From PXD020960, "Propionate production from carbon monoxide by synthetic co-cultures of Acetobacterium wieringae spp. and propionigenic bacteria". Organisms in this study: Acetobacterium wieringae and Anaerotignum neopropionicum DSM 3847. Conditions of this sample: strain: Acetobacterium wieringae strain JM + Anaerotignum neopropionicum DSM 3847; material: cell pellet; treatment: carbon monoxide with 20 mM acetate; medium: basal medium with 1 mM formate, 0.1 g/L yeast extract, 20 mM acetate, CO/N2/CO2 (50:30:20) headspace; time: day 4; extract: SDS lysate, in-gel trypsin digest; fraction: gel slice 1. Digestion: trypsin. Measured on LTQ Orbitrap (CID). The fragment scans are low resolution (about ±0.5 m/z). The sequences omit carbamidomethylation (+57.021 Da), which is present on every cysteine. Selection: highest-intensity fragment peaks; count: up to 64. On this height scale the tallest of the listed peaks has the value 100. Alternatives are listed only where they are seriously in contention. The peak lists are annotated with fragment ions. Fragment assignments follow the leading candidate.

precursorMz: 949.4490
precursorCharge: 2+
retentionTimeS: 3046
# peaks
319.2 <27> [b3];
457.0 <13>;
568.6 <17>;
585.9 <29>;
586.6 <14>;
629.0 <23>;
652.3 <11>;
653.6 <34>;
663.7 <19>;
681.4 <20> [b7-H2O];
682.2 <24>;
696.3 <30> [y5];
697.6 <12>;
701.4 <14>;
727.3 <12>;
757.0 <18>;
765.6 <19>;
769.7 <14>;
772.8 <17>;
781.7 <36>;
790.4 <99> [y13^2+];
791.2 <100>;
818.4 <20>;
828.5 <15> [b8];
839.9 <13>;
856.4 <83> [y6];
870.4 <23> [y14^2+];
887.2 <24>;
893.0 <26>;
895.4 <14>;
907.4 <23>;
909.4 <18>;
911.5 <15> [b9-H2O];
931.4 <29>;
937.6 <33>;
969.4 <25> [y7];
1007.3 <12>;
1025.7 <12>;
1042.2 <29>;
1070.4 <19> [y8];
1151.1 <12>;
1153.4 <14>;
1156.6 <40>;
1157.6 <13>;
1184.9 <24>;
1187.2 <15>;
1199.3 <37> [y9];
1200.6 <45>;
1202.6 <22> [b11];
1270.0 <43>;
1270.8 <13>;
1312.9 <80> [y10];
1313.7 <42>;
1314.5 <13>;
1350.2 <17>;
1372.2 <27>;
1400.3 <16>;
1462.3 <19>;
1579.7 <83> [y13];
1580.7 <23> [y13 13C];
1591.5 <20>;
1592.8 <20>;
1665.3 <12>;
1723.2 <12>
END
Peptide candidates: {"TGCPGLLETLCFLECK": "very strong"}
Modifications: only the fixed ones
Mass error: +2.7 ppm
Share of listed intensity explained: 35%
Backbone bonds with an ion: 8 of 15
Precursor neutral mass: 1896.883 Da
Order taken from the database: T1-G2, P4-L6, F12-K16